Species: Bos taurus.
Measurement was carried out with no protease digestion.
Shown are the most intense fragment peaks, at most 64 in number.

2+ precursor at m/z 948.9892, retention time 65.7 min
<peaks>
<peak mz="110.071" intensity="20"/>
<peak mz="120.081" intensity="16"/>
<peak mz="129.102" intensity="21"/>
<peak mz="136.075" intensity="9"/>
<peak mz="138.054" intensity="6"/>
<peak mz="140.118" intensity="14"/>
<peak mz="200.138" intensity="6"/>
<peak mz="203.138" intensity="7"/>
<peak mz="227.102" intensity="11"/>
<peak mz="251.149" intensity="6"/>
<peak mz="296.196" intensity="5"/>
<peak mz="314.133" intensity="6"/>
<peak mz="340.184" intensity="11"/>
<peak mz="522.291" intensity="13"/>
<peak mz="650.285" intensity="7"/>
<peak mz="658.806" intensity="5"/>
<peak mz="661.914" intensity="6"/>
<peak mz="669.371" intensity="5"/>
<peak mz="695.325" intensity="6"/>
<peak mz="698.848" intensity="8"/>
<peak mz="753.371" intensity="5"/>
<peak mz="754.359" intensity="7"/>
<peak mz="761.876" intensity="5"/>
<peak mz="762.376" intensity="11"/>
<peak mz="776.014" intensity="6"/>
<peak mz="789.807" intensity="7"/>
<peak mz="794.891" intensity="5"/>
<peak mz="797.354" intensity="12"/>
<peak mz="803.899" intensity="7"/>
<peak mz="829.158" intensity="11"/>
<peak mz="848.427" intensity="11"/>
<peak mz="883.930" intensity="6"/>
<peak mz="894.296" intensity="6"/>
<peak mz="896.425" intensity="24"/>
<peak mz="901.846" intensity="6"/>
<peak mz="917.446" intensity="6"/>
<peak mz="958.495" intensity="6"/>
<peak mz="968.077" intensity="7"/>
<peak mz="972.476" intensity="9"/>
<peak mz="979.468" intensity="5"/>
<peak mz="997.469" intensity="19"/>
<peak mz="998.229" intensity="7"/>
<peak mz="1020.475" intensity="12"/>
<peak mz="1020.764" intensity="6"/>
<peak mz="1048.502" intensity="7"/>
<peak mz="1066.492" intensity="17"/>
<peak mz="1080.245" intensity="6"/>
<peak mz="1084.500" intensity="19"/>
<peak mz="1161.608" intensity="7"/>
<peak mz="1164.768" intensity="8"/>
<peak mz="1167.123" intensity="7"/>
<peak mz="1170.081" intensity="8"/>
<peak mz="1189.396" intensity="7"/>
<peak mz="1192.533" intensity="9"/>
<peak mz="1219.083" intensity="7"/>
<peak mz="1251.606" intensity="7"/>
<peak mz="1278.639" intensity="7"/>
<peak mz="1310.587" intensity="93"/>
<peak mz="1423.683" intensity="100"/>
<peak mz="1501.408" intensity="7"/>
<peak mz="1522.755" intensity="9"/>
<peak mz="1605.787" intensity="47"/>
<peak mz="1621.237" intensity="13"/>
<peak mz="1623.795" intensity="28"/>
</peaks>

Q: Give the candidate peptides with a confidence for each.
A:
#1 NPETHAFVTSPEIVTALA, 99%

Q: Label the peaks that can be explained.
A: 203.138 (y(2)); 650.285 (b(6)); 797.354 (b(7)); 896.425 (b(8)); 997.469 (b(9)); 1084.500 (b(10)); 1310.587 (b(12)); 1423.683 (b(13)); 1522.755 (b(14)); 761.876 (b(14)^2+); 1623.795 (b(15)); 979.468 (b(9)-18); 1066.492 (b(10)-18); 1605.787 (b(15)-18); 227.102 (int PE); 314.133 (int SPE); 340.184 (int PEI); 110.071 (imm. H); 120.081 (imm. F)